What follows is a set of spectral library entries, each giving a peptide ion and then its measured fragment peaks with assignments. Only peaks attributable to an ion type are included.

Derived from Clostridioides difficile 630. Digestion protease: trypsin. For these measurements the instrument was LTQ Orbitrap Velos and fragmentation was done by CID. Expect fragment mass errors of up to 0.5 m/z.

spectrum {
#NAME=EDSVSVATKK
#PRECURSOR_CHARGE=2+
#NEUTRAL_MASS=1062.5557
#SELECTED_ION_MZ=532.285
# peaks
314.1 / 2.4% b3-H2O
376.3 / 1.2% y3
410.4 / 7.2% y8++
413.1 / 2.2% b4-H2O
447.3 / 3.7% y4
467.9 / 3.3% y9++
523.3 / 100.0% prec-H2O++
633.4 / 10.3% y6
634.4 / 2.9% y6 isotope
819.5 / 2.9% y8
820.6 / 1.1% y8 isotope
}
Est. probability: 99%

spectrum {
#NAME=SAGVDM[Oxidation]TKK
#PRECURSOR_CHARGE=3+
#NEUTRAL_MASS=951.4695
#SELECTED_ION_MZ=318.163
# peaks
131.1 / 10.9% a2
159.1 / 9.8% b2
397.9 / 100.0% y7++
433.4 / 7.4% y8++
}
Est. probability: 98%